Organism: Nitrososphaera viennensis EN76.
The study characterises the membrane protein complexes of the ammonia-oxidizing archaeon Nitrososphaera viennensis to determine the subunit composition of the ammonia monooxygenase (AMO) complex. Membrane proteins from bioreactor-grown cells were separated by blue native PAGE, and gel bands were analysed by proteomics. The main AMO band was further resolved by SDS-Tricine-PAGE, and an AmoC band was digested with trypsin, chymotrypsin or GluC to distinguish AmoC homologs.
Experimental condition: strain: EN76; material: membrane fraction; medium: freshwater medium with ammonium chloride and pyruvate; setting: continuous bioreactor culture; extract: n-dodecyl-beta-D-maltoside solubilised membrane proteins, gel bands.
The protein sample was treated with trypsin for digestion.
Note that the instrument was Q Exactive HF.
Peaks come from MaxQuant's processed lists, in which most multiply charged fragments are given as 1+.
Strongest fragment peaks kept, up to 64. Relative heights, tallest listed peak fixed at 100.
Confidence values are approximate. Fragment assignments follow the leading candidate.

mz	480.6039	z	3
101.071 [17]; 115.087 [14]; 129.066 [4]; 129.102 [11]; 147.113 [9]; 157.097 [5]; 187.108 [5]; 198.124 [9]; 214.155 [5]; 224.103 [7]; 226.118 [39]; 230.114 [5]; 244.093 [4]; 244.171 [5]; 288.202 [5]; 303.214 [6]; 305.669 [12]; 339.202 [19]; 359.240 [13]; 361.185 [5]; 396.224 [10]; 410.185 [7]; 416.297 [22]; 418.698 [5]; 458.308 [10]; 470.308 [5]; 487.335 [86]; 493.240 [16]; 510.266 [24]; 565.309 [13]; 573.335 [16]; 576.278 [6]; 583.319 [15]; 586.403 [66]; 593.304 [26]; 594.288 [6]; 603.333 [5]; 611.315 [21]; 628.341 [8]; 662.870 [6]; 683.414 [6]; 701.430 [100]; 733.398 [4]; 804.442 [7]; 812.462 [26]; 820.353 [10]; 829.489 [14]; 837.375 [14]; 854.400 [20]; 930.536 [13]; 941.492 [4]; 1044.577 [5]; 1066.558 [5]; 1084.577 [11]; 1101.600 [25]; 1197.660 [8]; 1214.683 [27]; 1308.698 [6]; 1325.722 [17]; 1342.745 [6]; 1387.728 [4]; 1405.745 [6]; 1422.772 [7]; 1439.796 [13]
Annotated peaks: 147.113 is y1; 303.214 is y2; 416.297 is y3; 487.335 is y4; 244.171 is y4²⁺; 586.403 is y5; 701.430 is y6; 829.489 is y7; 930.536 is y8; 1044.577 is y9; 1101.600 is y10; 1214.683 is y11; 1342.745 is y12; 226.118 is b2; 339.202 is b3; 396.224 is b4; 510.266 is b5; 611.315 is b6; 854.400 is b8; 129.102 is y1-H2O; 470.308 is y4-NH3; 683.414 is y6-H2O; 812.462 is y7-NH3; 1084.577 is y10-NH3; 1197.660 is y11-NH3; 1325.722 is y12-NH3; 662.870 is y12-H2O²⁺; 493.240 is b5-NH3; 593.304 is b6-H2O; 594.288 is b6-NH3; 837.375 is b8-NH3; 198.124 is a2; 583.319 is a6; 1439.796 is parent; 230.114 is int(TQ); 244.093 is int(QD); 101.071 is imm. Q
Best hit: PQLGNTQDVALRK
Confidence: almost certain, 99%
Modifications: none
Chemical formula: C61H106N20O20
Monoisotopic mass: 1438.7892 Da
Precursor error: +0.4 ppm
Intensity explained: 79%
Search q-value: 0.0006
Observed mass: 1438.790 Da